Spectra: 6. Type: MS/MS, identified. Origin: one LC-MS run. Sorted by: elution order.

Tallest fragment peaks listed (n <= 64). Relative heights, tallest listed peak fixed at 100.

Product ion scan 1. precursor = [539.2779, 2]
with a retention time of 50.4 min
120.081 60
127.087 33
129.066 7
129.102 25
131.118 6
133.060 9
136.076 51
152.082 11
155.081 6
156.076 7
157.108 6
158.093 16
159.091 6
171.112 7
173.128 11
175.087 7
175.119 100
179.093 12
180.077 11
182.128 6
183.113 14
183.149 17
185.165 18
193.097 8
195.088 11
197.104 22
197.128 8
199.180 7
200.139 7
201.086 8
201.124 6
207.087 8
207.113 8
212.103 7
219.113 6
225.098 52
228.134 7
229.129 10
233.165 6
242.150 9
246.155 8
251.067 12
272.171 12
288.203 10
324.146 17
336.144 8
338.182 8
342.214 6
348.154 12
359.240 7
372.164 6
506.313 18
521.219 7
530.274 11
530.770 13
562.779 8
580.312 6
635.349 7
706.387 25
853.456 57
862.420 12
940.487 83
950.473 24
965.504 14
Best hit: HSFAEFIAR [99%]
Monoisotopic mass: 1076.5403 Da
Precursor error: +0.9 ppm
Identified fragments: 120.081: immonium F, 157.108: y1-H2O+, 158.093: y1-NH3+, 175.119: y1+, 197.104: a2+, 201.086: internal AE, 207.087: b2-H2O+, 219.113: internal FA, 225.098: b2+, 229.129: y2-NH3+, 246.155: y2+, 342.214: y3-NH3+, 348.154: internal FAE, 359.240: y3+, 372.164: b3+, 506.313: y4+, 530.274: prec-H2O++, 635.349: y5+, 706.387: y6+, 853.456: y7+, 940.487: y8+

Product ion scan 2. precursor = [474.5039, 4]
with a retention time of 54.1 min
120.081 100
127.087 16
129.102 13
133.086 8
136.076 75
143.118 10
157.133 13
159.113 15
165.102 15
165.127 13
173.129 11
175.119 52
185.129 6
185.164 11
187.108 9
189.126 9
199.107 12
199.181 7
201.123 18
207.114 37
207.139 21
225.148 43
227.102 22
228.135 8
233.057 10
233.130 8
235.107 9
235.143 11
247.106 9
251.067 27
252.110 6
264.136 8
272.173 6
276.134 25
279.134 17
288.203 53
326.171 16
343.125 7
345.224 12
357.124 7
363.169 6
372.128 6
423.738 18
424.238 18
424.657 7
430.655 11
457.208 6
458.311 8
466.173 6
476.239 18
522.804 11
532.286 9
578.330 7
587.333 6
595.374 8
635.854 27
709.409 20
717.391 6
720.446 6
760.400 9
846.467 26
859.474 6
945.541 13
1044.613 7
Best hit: VSFQYPEVVHNHLAVR [99%]
Monoisotopic mass: 1893.9850 Da
Precursor error: +0.8 ppm
Identified fragments: 120.081: immonium F, 136.076: immonium Y, 157.133: internal LA-CO, 159.113: a2+, 175.119: y1+, 185.129: internal LA, 187.108: b2+, 199.107: internal PE-CO, 207.114: internal SF-CO, 227.102: internal PE, 235.107: internal SF, 252.110: internal HN, 276.134: internal FQ, 326.171: internal PEV, 345.224: y3+, 363.169: internal SFQ, 423.738: y7++, 424.238: y11+++, 458.311: y4+, 522.804: y9++, 578.330: y5-NH3+, 587.333: y10++, 595.374: y5+, 635.854: y11++, 709.409: y6+, 717.391: y12++, 846.467: y7+, 945.541: y8+, 1044.613: y9+

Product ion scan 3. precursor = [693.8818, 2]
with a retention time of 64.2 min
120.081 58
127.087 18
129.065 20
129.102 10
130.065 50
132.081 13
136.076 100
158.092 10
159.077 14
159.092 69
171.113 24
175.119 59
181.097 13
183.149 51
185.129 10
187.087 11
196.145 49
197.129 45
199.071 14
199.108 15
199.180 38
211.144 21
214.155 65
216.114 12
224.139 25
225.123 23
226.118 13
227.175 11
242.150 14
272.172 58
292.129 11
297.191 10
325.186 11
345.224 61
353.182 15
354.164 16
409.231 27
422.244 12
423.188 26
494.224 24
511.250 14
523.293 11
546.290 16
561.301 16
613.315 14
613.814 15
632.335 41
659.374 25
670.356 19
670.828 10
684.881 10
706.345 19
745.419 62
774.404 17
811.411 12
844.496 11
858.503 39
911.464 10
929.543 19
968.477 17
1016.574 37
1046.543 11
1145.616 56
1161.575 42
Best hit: QIESAILATDLGR [99%]
Monoisotopic mass: 1385.7514 Da
Precursor error: -1.7 ppm
Identified fragments: 158.092: y1-NH3+, 175.119: y1+, 214.155: a2+, 224.139: b2-H2O+, 225.123: b2-NH3+, 242.150: b2+, 345.224: y3+, 353.182: b3-H2O+, 354.164: b3-NH3+, 511.250: b5-H2O+, 561.301: y5+, 632.335: y6+, 684.881: prec-H2O++, 745.419: y7+, 858.503: y8+, 929.543: y9+, 1016.574: y10+, 1145.616: y11+

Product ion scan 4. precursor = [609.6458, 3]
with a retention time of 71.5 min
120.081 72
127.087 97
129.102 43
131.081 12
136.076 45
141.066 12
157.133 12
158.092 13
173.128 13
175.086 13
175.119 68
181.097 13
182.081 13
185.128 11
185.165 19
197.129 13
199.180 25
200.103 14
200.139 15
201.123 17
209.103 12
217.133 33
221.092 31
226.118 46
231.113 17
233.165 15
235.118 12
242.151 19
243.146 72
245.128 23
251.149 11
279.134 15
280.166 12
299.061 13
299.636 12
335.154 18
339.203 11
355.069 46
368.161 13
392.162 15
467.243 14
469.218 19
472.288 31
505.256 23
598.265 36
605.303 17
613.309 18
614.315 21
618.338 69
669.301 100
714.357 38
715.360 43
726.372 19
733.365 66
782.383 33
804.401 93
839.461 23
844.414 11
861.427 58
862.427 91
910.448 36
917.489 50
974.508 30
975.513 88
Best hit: HAM[+15.9949]LEALQIADLNCLR [90%]
Identified fragments: 158.092: y1-NH3+, 175.119: y1+, 209.103: b2+, 235.118: b4++, 299.636: b5++, 335.154: b6++, 469.218: b4+, 505.256: y4+, 598.265: b5+, 605.303: b11++, 618.338: y5+, 669.301: b6+, 715.360: y6-H2O+, 733.365: y6+, 782.383: b7+, 804.401: y7+, 910.448: b8+, 917.489: y8+

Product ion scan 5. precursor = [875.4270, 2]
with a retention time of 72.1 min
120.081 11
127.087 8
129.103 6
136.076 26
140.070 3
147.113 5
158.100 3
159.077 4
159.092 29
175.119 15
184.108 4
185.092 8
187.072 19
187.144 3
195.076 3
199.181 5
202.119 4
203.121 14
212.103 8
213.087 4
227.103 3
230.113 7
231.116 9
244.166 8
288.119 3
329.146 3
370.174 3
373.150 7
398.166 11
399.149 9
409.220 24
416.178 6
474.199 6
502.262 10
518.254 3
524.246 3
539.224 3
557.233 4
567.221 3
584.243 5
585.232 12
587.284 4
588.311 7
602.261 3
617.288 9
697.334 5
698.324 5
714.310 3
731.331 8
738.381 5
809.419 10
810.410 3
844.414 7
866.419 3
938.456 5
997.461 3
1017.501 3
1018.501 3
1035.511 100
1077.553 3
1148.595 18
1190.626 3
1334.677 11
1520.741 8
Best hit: QTGEWLPEATLDAYR [99%]
Monoisotopic mass: 1748.8370 Da
Precursor error: +1.4 ppm
Identified fragments: 136.076: immonium Y, 159.077: internal TG, 159.092: immonium W, 175.119: y1+, 187.072: internal GE, 202.119: a2+, 212.103: b2-H2O+, 213.087: b2-NH3+, 227.103: internal PE, 230.113: b2+, 288.119: internal TGE, 373.150: internal GEW, 398.166: b4-H2O+, 399.149: b4-NH3+, 409.220: y3+, 416.178: b4+, 474.199: internal TGEW, 518.254: y9++, 524.246: y4+, 584.243: b5-H2O+, 585.232: b5-NH3+, 602.261: b5+, 697.334: b6-H2O+, 738.381: y6+, 809.419: y7+, 866.419: prec-H2O++, 938.456: y8+, 1017.501: y9-H2O+, 1018.501: y9-H2O+ M+1, 1035.511: y9+, 1148.595: y10+, 1334.677: y11+, 1520.741: y13+

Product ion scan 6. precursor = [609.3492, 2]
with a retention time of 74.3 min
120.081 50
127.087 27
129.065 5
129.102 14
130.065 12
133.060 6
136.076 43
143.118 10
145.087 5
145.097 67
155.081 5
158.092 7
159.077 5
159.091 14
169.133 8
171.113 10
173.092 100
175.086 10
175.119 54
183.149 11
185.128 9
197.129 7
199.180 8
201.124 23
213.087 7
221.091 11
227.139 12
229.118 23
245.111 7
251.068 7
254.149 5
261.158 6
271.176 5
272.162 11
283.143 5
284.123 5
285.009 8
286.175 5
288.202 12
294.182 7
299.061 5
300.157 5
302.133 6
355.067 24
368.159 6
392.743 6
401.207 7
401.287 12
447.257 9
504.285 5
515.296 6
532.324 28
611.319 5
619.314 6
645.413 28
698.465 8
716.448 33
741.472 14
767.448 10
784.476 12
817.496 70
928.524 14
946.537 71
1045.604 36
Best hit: TAVETAIMLLR [99%]
Monoisotopic mass: 1216.6849 Da
Precursor error: -0.9 ppm
Identified fragments: 143.118: internal AV-CO, 145.097: a2+, 155.081: b2-H2O+, 158.092: y1-NH3+, 171.113: internal AV, 173.092: b2+, 175.119: y1+, 185.128: internal AI, 201.124: internal VE-CO, 229.118: internal VE, 254.149: b3-H2O+, 271.176: y2-NH3+, 272.162: b3+, 284.123: internal ETA-H2O, 286.175: internal TAI, 288.202: y2+, 300.157: internal AVE, 302.133: internal ETA, 401.207: b4+, 401.287: y3+, 515.296: y4-NH3+, 532.324: y4+, 645.413: y5+, 716.448: y6+, 817.496: y7+, 928.524: y8-H2O+, 946.537: y8+, 1045.604: y9+

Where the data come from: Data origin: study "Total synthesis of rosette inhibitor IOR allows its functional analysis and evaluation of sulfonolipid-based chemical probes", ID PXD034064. The study examines the function and protein binding partners of the bacterial sulfonolipid IOR-1A, an inhibitor of rosette formation in the choanoflagellate Salpingoeca rosetta. Synthetic photoaffinity IOR probes were applied to live cells or lysates of S. rosetta and of the bacteria Algoriphagus machipongonensis and Echinicola pacifica. After UV crosslinking, probe-bound proteins were enriched and identified by chemical proteomics. The digestion used trypsin.